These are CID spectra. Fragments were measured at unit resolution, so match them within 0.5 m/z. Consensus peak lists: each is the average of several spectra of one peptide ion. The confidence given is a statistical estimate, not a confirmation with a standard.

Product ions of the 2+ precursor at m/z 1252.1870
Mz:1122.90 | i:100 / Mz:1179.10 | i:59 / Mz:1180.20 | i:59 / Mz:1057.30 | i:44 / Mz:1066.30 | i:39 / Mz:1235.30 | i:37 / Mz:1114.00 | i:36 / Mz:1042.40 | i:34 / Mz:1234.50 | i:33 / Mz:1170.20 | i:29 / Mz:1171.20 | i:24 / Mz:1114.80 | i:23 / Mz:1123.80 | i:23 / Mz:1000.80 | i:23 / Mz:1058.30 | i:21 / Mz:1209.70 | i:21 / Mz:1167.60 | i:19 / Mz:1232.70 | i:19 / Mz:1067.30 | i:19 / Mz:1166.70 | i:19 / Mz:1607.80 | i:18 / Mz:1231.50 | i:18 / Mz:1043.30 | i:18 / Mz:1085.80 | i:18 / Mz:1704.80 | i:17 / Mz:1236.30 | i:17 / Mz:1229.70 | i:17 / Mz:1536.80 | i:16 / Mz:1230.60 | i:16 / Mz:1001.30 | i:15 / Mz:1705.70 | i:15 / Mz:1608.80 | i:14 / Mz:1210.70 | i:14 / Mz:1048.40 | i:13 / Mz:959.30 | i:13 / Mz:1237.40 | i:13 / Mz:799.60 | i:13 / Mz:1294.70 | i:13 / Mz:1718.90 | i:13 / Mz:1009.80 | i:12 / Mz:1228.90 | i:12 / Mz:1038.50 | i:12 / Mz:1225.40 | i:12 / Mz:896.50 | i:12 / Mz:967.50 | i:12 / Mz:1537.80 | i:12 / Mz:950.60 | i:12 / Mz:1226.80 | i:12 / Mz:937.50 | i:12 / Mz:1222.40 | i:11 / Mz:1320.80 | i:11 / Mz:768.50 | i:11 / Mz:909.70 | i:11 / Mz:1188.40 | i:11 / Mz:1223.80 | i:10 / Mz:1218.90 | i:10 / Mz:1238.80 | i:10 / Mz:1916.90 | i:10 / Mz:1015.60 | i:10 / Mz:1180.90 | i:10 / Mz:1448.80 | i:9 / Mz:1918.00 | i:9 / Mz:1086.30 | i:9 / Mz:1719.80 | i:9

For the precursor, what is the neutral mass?
By the relation M = (m/z − 1.00728) × 2, M is 2502.359 Da.

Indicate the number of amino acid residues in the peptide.
It has 23 residues.

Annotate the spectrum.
{"768.50": "b7", "799.60": "y7", "896.50": "b8", "950.60": "b9-NH3", "967.50": "b9", "1015.60": "y9", "1038.50": "b10", "1042.40": "y19++", "1066.30": "b20++", "1085.80": "y20++", "1122.90": "b21++", "1166.70": "b11", "1179.10": "b22++", "1209.70": "y11", "1210.70": "y11 isotope", "1294.70": "b12", "1320.80": "y12-NH3", "1448.80": "y13-NH3", "1536.80": "y14", "1537.80": "y14 isotope", "1607.80": "y15", "1608.80": "y15 isotope", "1704.80": "b16", "1705.70": "b16 isotope", "1718.90": "y16-NH3", "1719.80": "y16-NH3 isotope", "1916.90": "b18", "1918.00": "b18 isotope"}

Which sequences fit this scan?
LGYSPLHQAAQQGHTDIVTLLLK
Certainty: 99%

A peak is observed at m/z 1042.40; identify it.
m/z 1042.40 is due to y19++, that is, the last 19 residues (PLHQAAQQGHTDIVTLLLK), charge 2+.

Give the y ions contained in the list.
y7, y9, y11, y14, y15, y19 and y20.

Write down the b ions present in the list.
b7, b8, b9, b10, b11, b12, b16, b18, b20, b21 and b22.

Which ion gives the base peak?
The ion at m/z 1122.90 is b21++, corresponding to the first 21 residues (LGYSPLHQAAQQGHTDIVTLL), charge 2+.